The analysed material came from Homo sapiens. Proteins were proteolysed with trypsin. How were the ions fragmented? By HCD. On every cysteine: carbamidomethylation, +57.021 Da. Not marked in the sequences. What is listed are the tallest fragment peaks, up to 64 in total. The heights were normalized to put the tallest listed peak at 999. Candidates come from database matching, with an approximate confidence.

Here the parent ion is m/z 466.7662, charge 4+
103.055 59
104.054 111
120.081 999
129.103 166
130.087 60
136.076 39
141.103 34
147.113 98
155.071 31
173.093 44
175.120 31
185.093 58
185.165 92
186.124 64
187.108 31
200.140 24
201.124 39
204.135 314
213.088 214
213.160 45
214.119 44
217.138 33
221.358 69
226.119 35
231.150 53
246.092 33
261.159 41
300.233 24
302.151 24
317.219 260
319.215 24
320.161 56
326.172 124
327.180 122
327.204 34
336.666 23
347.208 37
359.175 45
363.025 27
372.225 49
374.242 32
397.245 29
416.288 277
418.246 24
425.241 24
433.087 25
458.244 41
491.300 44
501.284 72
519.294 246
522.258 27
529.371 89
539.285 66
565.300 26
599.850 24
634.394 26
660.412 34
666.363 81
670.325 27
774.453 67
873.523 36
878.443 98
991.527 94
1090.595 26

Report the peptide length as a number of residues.
The peptide is 17 residues long.

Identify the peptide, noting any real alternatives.
KATAFFPDLVNMLVLGK (confidence 0.99)

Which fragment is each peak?
104.05 [immonium M]; 120.08 [immonium F]; 129.10 [y1-H2O]; 130.09 [y1-NH3]; 147.11 [y1]; 173.09 [internal AT]; 185.09 [internal PD-CO]; 185.17 [internal LV-CO]; 186.12 [y2-H2O]; 187.11 [y2-NH3]; 200.14 [b2]; 204.14 [y2]; 213.09 [internal PD]; 213.16 [internal LV]; 214.12 [internal VN]; 246.09 [internal NM]; 302.15 [internal TAF-H2O]; 317.22 [y3]; 320.16 [internal TAF]; 326.17 [internal PDL]; 327.20 [internal LVN]; 359.18 [internal NML]; 372.23 [b4]; 416.29 [y4]; 425.24 [internal PDLV]; 458.24 [internal LVNM]; 491.30 [a5]; 501.28 [b5-H2O]; 519.29 [b5]; 529.37 [y5]; 539.29 [internal PDLVN]; 599.85 [y11^2]; 660.41 [y6]; 666.36 [b6]; 670.33 [internal PDLVNM]; 774.45 [y7]; 873.52 [y8]; 878.44 [b8]; 991.53 [b9]; 1090.60 [b10]

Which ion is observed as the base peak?
Identity of m/z 120.081: immonium F - the immonium ion of phenylalanine.

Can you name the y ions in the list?
y1, y2, y3, y4, y5, y6, y7, y8 and y11.

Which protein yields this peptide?
Protein-arginine deiminase type-3 (PADI3, Q9ULW8), residues 579 to 595.

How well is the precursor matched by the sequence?
We calculate m/z 466.7655, so the error is +1.5 ppm.